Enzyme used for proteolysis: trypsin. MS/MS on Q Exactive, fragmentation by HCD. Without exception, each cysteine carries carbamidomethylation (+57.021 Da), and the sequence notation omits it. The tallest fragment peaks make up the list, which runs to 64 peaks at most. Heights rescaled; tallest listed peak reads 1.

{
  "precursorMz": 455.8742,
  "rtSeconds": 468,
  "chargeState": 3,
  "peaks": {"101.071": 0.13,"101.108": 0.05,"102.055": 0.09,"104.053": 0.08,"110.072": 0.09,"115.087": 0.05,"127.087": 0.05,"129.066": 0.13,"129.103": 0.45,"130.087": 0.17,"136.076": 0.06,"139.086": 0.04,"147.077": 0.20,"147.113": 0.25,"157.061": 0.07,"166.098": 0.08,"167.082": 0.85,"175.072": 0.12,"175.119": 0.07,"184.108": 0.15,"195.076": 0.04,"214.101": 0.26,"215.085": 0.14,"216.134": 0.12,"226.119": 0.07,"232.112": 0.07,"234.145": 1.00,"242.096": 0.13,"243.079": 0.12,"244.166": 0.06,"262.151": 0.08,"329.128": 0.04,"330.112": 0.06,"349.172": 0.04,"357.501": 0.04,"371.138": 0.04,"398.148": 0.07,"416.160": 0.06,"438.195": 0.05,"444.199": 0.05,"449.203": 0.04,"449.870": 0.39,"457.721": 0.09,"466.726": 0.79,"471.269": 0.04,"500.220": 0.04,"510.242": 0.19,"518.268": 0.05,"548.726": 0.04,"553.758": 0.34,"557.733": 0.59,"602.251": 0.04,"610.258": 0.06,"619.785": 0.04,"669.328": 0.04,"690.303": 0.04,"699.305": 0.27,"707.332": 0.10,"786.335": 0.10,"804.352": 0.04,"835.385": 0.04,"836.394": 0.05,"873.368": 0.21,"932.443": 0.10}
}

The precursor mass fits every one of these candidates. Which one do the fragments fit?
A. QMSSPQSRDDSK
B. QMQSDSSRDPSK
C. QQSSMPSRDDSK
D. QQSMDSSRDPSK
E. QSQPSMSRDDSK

A

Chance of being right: 0.99
Fragment annotation: 101.071 [a1] | 101.108 [immonium K] | 104.053 [immonium M] | 129.103 [y1-H2O] | 130.087 [y1-NH3] | 147.077 [int. SS-CO] | 147.113 [y1] | 157.061 [int. SS-H2O] | 175.072 [int. SS] | 216.134 [y2-H2O] | 226.119 [int. PQ] | 232.112 [a2] | 234.145 [y2] | 242.096 [b2-H2O] | 243.079 [b2-NH3] | 329.128 [b3-H2O] | 330.112 [b3-NH3] | 349.172 [y3] | 416.160 [b4-H2O] | 449.870 [precursor-H2O 3+] | 457.721 [y8-H2O 2+] | 466.726 [y8 2+] | 500.220 [b9-H2O 2+] | 510.242 [y9 2+] | 553.758 [y10 2+] | 557.733 [b10-H2O 2+] | 610.258 [b11 2+] | 690.303 [y6-NH3] | 699.305 [int. PQSRDD] | 707.332 [y6] | 835.385 [y7] | 932.443 [y8]